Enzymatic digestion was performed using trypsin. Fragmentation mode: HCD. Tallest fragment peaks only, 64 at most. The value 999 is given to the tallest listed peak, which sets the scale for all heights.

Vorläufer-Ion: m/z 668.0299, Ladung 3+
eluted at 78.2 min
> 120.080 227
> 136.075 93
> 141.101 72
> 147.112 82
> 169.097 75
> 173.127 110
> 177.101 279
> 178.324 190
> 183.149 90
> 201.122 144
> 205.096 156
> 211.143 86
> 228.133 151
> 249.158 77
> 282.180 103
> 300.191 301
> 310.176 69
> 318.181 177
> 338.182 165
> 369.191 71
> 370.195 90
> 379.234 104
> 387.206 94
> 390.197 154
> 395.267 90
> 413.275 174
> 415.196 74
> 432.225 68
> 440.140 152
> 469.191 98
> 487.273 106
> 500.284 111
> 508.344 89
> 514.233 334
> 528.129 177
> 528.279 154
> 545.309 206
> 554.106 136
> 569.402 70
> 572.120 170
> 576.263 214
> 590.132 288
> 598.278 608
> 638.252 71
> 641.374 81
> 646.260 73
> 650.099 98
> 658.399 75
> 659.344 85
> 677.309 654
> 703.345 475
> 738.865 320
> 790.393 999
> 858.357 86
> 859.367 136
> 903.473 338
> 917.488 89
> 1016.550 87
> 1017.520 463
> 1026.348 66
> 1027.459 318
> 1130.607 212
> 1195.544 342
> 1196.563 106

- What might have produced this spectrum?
  SLVLLAPLPAPAPDGHDYR (prob. 0.99)

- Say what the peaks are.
  y_11++ (598.278), y_13++ (703.345), y_11 (1195.544), y_9++ (514.233), y_14++ (738.865), y_9 (1027.459), b_3 (300.191), b_4 (413.275), y_2 (338.182), b_2 (201.122), y_7 (859.367), a_2 (173.127), internal-APLP (379.234), b_3-H2O (282.180), imm. Y (136.075), b_4-H2O (395.267), b_5-H2O (508.344)

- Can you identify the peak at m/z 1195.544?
  That peak, m/z 1195.544, is y_11: the last 11 residues (PAPAPDGHDYR), charge 1+.

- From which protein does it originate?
  BY PROTMAP: gi|472584258|gb|EMS21864.1| NUDIX hydrolase domain containing protein [Rhodosporidium toruloides NP11] gi|647394416|emb|CDR35645.1| RHTO0S01e03972g1_1 [Rhodosporidium toruloides] (FGENESH: predicted gene_10.182, A0A0K3CIJ6, Rhodotorula toruloides), residues 45 to 63 (other genes whose proteins hold it: 1).

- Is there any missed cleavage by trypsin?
  No missed cleavages.